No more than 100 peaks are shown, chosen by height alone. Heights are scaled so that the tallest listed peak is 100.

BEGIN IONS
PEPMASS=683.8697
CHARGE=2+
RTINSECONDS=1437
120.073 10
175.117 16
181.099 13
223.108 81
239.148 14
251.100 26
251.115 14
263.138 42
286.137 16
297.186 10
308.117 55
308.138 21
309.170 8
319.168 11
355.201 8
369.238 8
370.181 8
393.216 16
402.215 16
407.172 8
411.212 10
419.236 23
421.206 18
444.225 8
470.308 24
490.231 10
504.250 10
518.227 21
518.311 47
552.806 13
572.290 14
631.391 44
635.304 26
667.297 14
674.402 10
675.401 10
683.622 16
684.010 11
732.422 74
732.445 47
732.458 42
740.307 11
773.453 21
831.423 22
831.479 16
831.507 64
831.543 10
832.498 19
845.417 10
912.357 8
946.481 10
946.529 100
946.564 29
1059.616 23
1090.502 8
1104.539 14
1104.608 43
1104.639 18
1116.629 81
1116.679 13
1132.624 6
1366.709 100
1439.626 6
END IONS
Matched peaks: 263.138 -> y2 +PF, 419.236 -> y3 +R, 518.311 -> y4 +V, 631.391 -> y5 +I, 732.445 -> y6 +T, 831.507 -> y7 +V, 946.529 -> y8 +D, 1059.616 -> y9 +L, 1116.629 -> y10 +G, 251.100 -> b2 +SY, 308.117 -> b3 +G, 421.206 -> b4 +L, 635.304 -> b6 +DV, 1104.608 -> b10, 552.806 -> b10^2, 402.215 -> y3-17, 518.227 -> b5-18, 831.423 -> b8-18, 223.108 -> a2, 393.216 -> a4, 286.137 -> internal-GLD, 470.308 -> internal-TIVR, 832.498 -> y7 13C
Match: SYGLDVTIVRPF (99%)
Molecular formula: C64H99N15O18; Theoretical neutral mass: 1365.7293 Da; Precursor error: -3.2 ppm; Share of listed intensity explained: 57%; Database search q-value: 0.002; Order not shown by the fragments: S1-Y2, P11-F12

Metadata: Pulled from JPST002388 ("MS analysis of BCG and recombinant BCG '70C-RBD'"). The sample: organism: Mycobacterium bovis BCG; medium: Sauton medium; extract: SDS-PAGE gel band, in-gel trypsin digest. Enzyme: trypsin. What were the spectra measured on? TripleTOF 5600.